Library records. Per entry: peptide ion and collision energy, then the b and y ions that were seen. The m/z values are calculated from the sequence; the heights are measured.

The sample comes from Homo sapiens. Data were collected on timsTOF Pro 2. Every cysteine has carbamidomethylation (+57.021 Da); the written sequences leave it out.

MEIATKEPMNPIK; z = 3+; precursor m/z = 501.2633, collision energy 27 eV
261.090 <70> b2
357.250 <86> y3
374.174 <31> b3
471.293 <45> y4
529.289 <61> y9++
546.259 <55> b5
564.808 <16> y10++
602.333 <62> y5
621.350 <100> y11++
621.797 <45> b11++
685.871 <81> y12++
699.386 <49> y6
803.397 <47> b7
828.428 <34> y7
956.523 <36> y8
1128.608 <13> y10

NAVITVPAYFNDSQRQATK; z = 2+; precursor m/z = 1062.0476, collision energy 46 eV
248.160 <39> y2
285.156 <75> b3
398.240 <42> b4
499.287 <37> b5
598.356 <66> b6
603.357 <24> y5
731.416 <33> y6
818.448 <27> y7
933.475 <63> y8
1047.518 <34> y9
1194.586 <100> y10
1305.647 <23> b12
1357.650 <45> y11
1428.687 <29> y12
1525.739 <56> y13
1624.808 <40> y14

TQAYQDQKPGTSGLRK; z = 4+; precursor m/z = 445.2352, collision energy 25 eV
301.151 <30> b3
408.240 <42> y8++
472.288 <28> y9++
473.319 <26> y4
536.317 <35> y10++
560.352 <29> y5
593.831 <29> y11++
657.860 <47> y12++
661.399 <24> y6
718.421 <19> y7
739.392 <23> y13++
815.473 <100> y8

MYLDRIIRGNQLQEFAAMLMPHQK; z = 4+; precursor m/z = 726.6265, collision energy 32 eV
412.230 <100> y3
442.728 <91> y7++
478.246 <92> y8++
509.283 <68> y4
513.765 <71> y9++
587.299 <63> y10++
640.324 <99> y5
737.403 <60> b12++
753.408 <86> y6
801.433 <95> b13++
865.954 <58> b14++
884.448 <60> y7
939.488 <89> b15++
955.485 <50> y8
975.007 <79> b16++
1010.525 <75> b17++
1026.522 <46> y9
1076.046 <48> b18++
1132.588 <57> b19++
1173.591 <26> y10
1302.633 <6> y11

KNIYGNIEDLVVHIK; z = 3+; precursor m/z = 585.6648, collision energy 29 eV
260.197 <36> y2
298.200 <24> y5++
356.229 <28> b3
397.256 <96> y3
402.224 <43> b7++
412.255 <32> y7++
476.777 <50> y8++
496.324 <100> y4
519.293 <58> b4
524.259 <45> b9++
576.314 <30> b5
595.393 <34> y5
690.357 <100> b6
700.383 <56> y12++
708.477 <56> y6
748.399 <29> b13++
803.441 <49> b7
813.946 <47> y14++
823.504 <85> y7
932.484 <32> b8
952.546 <38> y8
1047.510 <33> b9
1065.630 <16> y9
1160.595 <28> b10
1399.758 <13> y12

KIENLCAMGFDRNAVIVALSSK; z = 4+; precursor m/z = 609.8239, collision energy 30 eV
359.229 <64> y7++
434.261 <72> y4
485.272 <74> b4
505.298 <31> y5
598.356 <15> b5
604.366 <54> y6
717.451 <34> y7
718.345 <66> b12++
738.912 <64> y14++
758.387 <32> b6
810.885 <100> b14++
829.424 <52> b7
839.951 <67> y16++
860.419 <46> b15++
916.961 <61> b16++
919.966 <41> y17++

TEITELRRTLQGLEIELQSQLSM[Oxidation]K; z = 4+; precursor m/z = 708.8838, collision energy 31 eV
294.148 <52> y2
355.181 <62> y6++
381.180 <58> y3
475.752 <69> y8++
494.264 <45> y4
596.816 <58> y10++
622.323 <33> y5
671.378 <84> b11++
699.889 <54> b12++
709.355 <76> y6
756.431 <87> b13++
820.952 <63> b14++
837.413 <62> y7
877.494 <52> b15++
942.015 <100> b16++
950.498 <12> y8
998.557 <56> b17++
999.558 <74> b8
1062.587 <90> b18++
1079.540 <49> y9
1192.624 <13> y10

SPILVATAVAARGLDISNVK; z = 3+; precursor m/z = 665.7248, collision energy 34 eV
298.176 <60> b3
360.224 <38> y3
411.260 <71> b4
447.256 <34> y4
501.291 <30> y9++
510.329 <40> b5
560.340 <28> y5
572.328 <33> y11++
581.366 <10> b6
621.862 <35> y12++
657.380 <30> y13++
682.413 <27> b7
707.904 <33> y14++
743.423 <88> y15++
792.957 <100> y16++
845.473 <17> y8
849.499 <88> y17++
875.497 <20> b18++
906.041 <37> y18++
954.568 <11> y19++
1001.574 <6> y9
1072.611 <13> y10
1143.648 <5> y11
1242.716 <13> y12
1313.754 <15> y13

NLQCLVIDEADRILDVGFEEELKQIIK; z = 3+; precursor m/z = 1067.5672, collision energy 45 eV
356.193 <56> b3
501.340 <57> y4
516.224 <65> b4
716.906 <100> y12++
884.949 <78> b15++
934.483 <32> b16++
956.487 <26> b8
962.993 <52> b17++
1000.604 <40> y8
1058.586 <46> y18++
1123.107 <62> y19++
1237.163 <56> y21++
1286.697 <17> y22++
1333.736 <65> y11
1423.254 <39> y24++
1432.805 <58> y12

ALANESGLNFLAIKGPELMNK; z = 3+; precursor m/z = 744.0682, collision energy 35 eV
499.251 <28> b5
505.280 <40> y4
550.810 <50> y10++
680.886 <71> y12++
731.376 <100> y6
750.414 <77> b15++
756.389 <78> b8
788.397 <69> y7
822.961 <72> y15++
866.477 <75> y16++
916.492 <54> y8
930.998 <37> y17++
988.019 <86> y18++
1017.500 <43> b10
1023.538 <67> y19++
1029.576 <50> y9
1100.613 <58> y10
1360.766 <38> y12